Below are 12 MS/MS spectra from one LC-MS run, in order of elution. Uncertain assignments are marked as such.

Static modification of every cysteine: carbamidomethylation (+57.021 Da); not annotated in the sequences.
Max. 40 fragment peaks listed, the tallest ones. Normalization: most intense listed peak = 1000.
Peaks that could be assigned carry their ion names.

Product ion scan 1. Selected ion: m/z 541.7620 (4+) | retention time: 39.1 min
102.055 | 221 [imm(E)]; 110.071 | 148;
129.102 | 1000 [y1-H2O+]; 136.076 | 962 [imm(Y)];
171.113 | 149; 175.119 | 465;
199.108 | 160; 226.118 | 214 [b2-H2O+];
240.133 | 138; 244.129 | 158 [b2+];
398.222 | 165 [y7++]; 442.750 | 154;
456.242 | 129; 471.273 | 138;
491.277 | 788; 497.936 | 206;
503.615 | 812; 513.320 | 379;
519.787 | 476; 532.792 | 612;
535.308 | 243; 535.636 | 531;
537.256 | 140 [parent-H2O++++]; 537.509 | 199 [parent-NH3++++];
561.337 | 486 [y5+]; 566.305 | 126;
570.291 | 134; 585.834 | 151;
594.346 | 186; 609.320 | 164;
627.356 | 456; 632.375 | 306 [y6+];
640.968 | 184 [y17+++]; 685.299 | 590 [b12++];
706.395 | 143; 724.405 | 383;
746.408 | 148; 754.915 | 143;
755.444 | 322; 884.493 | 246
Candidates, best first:
  DKTMEKAGEYTDYASQKAK: 0.60

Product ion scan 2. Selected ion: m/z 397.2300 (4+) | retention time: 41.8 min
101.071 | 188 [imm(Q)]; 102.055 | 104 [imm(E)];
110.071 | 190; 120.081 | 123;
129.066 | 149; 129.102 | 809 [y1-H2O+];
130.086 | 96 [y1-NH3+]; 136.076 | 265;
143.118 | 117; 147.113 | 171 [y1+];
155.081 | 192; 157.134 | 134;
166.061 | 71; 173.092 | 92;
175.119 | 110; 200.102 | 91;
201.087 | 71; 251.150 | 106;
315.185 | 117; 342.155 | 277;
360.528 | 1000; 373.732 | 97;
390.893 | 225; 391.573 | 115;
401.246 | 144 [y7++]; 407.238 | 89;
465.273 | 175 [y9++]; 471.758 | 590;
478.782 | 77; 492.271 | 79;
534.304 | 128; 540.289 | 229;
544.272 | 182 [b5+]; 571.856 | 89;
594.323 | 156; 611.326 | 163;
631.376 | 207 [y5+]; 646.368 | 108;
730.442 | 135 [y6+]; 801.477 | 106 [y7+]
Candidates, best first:
  ASKQEIGAAVDQLKK: 0.90
PTMs: none; Theoretical neutral mass: 1584.8835 Da; Bond coverage: 6 of 14; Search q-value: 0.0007; Order not shown by the fragments: A1-E5, G7-A8, D11-K14

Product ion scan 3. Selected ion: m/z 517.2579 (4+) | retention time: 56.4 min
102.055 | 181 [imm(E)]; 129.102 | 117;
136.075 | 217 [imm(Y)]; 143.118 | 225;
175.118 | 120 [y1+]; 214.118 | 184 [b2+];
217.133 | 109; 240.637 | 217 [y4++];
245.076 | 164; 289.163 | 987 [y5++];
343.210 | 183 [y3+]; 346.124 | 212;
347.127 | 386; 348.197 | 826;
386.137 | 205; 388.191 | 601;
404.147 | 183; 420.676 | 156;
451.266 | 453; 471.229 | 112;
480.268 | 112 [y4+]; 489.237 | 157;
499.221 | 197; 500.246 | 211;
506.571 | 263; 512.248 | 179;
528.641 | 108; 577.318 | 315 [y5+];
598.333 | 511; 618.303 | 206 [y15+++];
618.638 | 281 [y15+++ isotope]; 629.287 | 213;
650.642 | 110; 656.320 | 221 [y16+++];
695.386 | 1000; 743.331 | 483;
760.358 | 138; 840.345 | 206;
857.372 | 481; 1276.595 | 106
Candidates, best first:
  VNLERPMYLEEDPHAPR: 0.90
PTMs: none; Theoretical neutral mass: 2065.0051 Da; Bond coverage: 6 of 16; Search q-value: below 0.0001; Order not shown by the fragments: L3-D12, A15-P16
Likely co-fragmented peptide: VREDENNPFYLR, charge 3, m/z 517.92; its peaks: y3+ at 451.266 | b4+ at 500.246 | y4+ at 598.333 | b5+ at 629.287 | y5+ at 695.386 | b6+ at 743.331 | b7+ at 857.372

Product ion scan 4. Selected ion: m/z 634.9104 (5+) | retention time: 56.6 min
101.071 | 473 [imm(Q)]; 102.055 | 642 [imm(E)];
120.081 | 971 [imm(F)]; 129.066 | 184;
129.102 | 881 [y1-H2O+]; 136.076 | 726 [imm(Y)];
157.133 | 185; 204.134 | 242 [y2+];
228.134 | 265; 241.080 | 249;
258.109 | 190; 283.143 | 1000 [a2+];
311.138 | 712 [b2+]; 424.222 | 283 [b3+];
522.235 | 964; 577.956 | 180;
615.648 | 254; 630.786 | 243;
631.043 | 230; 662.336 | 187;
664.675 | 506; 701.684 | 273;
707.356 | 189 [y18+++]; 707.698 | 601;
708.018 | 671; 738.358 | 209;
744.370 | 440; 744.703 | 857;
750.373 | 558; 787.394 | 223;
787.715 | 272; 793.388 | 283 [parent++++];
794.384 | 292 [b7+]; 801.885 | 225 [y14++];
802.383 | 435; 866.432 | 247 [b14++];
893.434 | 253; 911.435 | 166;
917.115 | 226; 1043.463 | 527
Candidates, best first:
  FYLAGNQEQEFLKYQQEQGGHQSQKGK: 0.90
PTMs: none; Theoretical neutral mass: 3169.5217 Da; Bond coverage: 7 of 26; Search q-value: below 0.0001; Order not shown by the fragments: F1-Y2, A4-Q7, E8-Q9, E10-K13, Q15-K25, G26-K27

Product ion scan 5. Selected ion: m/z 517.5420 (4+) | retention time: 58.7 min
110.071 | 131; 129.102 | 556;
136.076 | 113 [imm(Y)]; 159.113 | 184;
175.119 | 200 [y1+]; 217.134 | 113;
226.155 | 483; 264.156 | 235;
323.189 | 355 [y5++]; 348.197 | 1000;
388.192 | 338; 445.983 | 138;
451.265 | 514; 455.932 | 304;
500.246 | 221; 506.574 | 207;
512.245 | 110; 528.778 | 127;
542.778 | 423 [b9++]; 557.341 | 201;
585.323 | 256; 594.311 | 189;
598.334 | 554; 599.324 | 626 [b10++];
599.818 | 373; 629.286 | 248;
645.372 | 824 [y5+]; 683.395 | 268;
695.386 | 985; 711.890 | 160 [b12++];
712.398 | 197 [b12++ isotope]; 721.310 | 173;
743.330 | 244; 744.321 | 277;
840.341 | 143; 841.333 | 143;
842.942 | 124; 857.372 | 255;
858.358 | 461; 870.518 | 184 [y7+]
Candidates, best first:
  RVRNDLENSLPKPYLPR: 0.90
PTMs: none; Theoretical neutral mass: 2066.1385 Da; Bond coverage: 4 of 16; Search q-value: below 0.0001; Order not shown by the fragments: R1-S9, P11-K12, P13-P16
Likely co-fragmented peptide: VREDENNPFYLR, charge 3, m/z 517.92; its peaks: y3+ at 451.265 | b4+ at 500.246 | y4+ at 598.334 | b5+ at 629.286 | y5+ at 695.386 | b6+ at 743.330 | b7+ at 857.372

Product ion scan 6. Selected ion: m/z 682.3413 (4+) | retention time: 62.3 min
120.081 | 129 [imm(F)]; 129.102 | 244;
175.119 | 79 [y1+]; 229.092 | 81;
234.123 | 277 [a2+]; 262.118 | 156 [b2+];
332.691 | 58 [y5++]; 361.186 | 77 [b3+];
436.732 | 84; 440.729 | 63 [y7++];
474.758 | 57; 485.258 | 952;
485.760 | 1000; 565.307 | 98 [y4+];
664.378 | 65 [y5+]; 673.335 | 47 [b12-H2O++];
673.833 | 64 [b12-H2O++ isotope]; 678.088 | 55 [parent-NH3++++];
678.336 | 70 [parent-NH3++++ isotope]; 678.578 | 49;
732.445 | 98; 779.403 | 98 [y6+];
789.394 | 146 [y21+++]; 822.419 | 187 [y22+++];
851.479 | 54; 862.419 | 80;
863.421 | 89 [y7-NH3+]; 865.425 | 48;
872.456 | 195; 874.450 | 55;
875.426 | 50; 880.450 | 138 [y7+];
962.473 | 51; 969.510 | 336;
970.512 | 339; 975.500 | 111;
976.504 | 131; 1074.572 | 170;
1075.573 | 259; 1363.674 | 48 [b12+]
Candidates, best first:
  NFVSEKVNDMAKPEASVTDVDFKR: 0.90
PTMs: none; Theoretical neutral mass: 2725.3381 Da; Bond coverage: 8 of 23; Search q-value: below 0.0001; Order not shown by the fragments: N1-F2, S4-K12, P13-V17, D21-K23
Likely co-fragmented peptide: NNNPFKFLVPPQESQKR, charge 3, m/z 681.70; its peaks: b2+ at 229.092 | b7+ at 862.419 | y7+ at 872.456 | y8+ at 969.510 | b8+ at 975.500 | b9+ at 1074.572

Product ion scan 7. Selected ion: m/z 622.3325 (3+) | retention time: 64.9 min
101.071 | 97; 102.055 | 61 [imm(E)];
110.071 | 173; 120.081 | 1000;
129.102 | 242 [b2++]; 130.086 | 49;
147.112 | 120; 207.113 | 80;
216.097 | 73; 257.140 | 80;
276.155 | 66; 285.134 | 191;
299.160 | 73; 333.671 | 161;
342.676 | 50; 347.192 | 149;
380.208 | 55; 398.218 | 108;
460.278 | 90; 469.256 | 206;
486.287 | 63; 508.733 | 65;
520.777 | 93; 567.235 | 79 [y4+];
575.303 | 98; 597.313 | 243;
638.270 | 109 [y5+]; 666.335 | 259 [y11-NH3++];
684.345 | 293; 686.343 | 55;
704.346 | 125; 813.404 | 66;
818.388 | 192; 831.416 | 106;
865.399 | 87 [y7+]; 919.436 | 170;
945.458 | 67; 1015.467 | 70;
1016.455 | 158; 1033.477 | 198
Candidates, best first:
  KKMEKELINLATMCR: 0.90
PTMs: only the fixed ones; Theoretical neutral mass: 1863.9733 Da; Bond coverage: 4 of 14; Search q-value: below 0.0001; Order not shown by the fragments: M3-I8, N9-L10, T12-R15
Likely co-fragmented peptide: HFLAQSFNTNEDIAEK, charge 3, m/z 621.96; its peaks: y1+ at 147.112 | y2+ at 276.155 | b2+ at 285.134 | y3+ at 347.192 | b3+ at 398.218 | y4+ at 460.278 | b4+ at 469.256 | y5+ at 575.303 | b5+ at 597.313 | b6+ at 684.345 | y6+ at 704.346 | y7+ at 818.388 | b7+ at 831.416 | y8+ at 919.436 | b8+ at 945.458 | y9+ at 1033.477

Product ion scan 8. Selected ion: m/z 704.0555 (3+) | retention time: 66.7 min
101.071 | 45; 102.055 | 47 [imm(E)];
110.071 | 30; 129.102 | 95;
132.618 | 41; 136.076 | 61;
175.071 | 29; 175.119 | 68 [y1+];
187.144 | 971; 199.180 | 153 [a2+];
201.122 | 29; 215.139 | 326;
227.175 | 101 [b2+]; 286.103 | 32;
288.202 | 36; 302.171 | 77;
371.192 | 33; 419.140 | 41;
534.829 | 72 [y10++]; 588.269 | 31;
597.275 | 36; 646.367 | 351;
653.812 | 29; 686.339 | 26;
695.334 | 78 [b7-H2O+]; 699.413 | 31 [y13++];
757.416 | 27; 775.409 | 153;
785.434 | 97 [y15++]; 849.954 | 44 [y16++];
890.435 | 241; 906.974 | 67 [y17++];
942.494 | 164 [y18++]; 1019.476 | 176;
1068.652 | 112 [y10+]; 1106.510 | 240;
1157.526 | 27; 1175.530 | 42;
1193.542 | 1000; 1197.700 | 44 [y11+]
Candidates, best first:
  LLANEGDTVEPGNKIAIISR: 0.90
PTMs: none; Theoretical neutral mass: 2109.1430 Da; Bond coverage: 8 of 19; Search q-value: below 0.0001; Order not shown by the fragments: G6-D7, T8-V9, P11-S19
Likely co-fragmented peptide: TISSEDEPFNLR, charge 2, m/z 704.34; its peaks: b2+ at 215.139 | y2+ at 288.202 | b3+ at 302.171 | y5+ at 646.367 | y6+ at 775.409 | y7+ at 890.435 | y8+ at 1019.476 | y9+ at 1106.510 | y10+ at 1193.542

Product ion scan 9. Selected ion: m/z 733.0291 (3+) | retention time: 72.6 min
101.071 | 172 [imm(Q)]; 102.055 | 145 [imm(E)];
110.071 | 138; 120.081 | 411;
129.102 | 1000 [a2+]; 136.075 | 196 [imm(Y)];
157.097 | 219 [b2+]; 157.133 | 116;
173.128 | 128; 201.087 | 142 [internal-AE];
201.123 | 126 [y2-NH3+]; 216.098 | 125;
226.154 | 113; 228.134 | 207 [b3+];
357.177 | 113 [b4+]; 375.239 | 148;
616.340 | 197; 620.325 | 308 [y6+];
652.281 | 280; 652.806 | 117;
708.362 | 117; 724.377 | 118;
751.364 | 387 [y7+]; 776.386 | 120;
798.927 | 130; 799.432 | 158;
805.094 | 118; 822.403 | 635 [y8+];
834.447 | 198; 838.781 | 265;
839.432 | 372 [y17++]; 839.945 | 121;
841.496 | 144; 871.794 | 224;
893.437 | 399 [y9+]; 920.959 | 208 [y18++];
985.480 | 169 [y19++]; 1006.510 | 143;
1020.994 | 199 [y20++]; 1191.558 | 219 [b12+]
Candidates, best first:
  GVAEYAGQKASELAAMSVDTAK: 0.90
PTMs: none; Theoretical neutral mass: 2196.0732 Da; Bond coverage: 9 of 21; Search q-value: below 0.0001; Order not shown by the fragments: G1-V2, A6-E12, S17-K22

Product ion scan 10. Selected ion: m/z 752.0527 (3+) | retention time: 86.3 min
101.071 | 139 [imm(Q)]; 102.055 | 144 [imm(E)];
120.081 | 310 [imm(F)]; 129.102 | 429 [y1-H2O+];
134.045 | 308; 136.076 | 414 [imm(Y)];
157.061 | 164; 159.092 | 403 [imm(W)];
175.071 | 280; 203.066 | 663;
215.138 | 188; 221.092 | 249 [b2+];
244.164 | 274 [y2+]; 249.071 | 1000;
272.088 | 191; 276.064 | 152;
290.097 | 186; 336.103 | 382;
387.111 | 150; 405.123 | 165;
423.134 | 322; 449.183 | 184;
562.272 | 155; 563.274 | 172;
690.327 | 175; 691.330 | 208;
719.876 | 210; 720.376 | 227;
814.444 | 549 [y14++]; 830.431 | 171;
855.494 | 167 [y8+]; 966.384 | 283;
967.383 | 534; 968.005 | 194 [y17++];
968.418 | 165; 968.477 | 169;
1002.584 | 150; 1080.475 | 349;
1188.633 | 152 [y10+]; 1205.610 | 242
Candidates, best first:
  YGVSGYPTIQWFPKGSLEPK: 0.90
PTMs: none; Theoretical neutral mass: 2253.1470 Da; Bond coverage: 6 of 19; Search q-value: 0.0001; Order not shown by the fragments: Y1-G2, S4-Y6, P7-Q10, W11-F12, P13-E18, P19-K20
Likely co-fragmented peptide: FGPM(+15.99)IQCDLSSDD, charge 2, m/z 750.80; its peaks: y1+ at 134.045 | y2+ at 249.071 | y3+ at 336.103 | y4+ at 423.134 | b4+ at 449.183 | b5+ at 562.272 | b6+ at 690.327

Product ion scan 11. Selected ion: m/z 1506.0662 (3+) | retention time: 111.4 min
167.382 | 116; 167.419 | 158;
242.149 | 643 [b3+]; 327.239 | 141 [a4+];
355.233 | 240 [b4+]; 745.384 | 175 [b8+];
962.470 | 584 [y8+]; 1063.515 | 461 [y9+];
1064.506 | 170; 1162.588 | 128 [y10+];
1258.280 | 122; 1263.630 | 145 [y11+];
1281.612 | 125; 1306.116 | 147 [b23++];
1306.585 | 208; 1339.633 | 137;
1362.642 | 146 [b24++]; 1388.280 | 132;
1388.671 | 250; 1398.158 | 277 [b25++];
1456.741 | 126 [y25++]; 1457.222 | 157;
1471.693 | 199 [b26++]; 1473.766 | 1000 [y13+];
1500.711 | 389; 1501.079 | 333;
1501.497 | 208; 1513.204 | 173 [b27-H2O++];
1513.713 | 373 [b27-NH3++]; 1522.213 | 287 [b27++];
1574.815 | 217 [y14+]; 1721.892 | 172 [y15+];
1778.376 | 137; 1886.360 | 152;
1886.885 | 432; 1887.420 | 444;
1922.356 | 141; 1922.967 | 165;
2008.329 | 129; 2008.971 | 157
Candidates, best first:
  GALIFGDAPNNMQQFHNQDIFHDLAFTPLTVTPQGEYNVR: 0.90
PTMs: none; Theoretical neutral mass: 4515.1706 Da; Bond coverage: 13 of 39; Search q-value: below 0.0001; Order not shown by the fragments: G1-L3, F5-A8, P9-F15, H16-D23, P28-L29, P33-R40

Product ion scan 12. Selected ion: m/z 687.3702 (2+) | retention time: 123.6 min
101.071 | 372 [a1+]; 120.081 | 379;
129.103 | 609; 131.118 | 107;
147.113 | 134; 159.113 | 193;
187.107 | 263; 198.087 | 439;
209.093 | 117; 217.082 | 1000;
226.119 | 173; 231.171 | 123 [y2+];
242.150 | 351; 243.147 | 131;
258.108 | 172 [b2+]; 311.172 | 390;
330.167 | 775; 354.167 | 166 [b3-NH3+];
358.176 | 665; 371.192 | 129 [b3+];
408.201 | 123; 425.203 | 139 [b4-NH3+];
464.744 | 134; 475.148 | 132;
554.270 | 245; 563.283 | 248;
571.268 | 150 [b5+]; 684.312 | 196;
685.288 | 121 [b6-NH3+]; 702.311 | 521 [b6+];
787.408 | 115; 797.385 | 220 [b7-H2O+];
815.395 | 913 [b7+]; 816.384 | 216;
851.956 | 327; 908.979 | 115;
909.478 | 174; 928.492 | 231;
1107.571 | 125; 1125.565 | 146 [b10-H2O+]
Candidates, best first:
  QELAEMILQSVL: 0.99
PTMs: none; Theoretical neutral mass: 1372.7272 Da; Bond coverage: 6 of 11; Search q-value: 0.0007; Order not shown by the fragments: Q1-E2, A4-E5, L8-S10, V11-L12

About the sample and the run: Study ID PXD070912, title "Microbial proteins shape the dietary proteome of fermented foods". Recorded for this sample: material: tempeh; extract: SDS lysate, S-Trap tryptic peptides. Protein cleavage by trypsin. The fragmentation method was HCD, and the measurements were made on Orbitrap Exploris 480.